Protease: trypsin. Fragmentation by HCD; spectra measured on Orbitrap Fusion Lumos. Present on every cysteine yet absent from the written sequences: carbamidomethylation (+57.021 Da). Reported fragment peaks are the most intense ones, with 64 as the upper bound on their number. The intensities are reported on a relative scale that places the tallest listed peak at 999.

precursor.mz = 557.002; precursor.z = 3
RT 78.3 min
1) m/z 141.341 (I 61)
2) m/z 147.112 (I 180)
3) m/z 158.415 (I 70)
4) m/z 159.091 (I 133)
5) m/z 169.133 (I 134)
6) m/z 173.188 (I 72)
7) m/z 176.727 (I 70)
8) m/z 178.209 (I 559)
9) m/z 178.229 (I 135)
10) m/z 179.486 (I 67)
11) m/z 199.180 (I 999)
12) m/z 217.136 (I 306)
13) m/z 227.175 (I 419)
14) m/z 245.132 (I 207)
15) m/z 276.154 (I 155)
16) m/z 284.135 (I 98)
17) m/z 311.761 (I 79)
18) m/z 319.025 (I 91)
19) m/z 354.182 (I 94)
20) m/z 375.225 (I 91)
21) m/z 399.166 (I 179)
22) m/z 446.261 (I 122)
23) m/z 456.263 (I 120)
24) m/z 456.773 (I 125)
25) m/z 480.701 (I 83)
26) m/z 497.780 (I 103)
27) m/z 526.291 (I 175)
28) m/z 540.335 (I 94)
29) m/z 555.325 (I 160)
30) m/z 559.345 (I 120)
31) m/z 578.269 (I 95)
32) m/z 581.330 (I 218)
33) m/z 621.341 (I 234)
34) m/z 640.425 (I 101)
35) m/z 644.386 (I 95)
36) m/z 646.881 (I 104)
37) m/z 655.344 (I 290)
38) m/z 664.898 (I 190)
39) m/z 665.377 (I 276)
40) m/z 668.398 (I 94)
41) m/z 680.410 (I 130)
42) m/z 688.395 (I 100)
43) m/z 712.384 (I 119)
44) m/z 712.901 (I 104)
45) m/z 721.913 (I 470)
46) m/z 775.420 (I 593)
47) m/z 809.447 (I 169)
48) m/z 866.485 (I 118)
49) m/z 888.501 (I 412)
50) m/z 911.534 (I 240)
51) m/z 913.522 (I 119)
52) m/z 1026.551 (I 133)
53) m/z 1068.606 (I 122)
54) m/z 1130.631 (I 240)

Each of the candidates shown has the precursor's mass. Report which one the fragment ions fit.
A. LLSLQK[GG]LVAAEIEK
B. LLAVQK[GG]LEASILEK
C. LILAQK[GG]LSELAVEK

Chosen: C (LILAQK[GG]LSELAVEK). Matches (b and y ions) = 4 for A, 4 for B and 12 for C.

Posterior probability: 99%
Peak labels: 199.180 -> a_2, 775.420 -> y_7, 721.913 -> y_12 2+, 227.175 -> b_2, 888.501 -> y_8, 665.377 -> y_11 2+, 1130.631 -> y_9, 621.341 -> y_10-NH3 2+, 147.112 -> y_1, 555.325 -> internal LAQK[GG], 276.154 -> y_2, 446.261 -> y_4, 559.345 -> y_5, 712.901 -> y_12-H2O 2+, 688.395 -> y_6, 375.225 -> y_3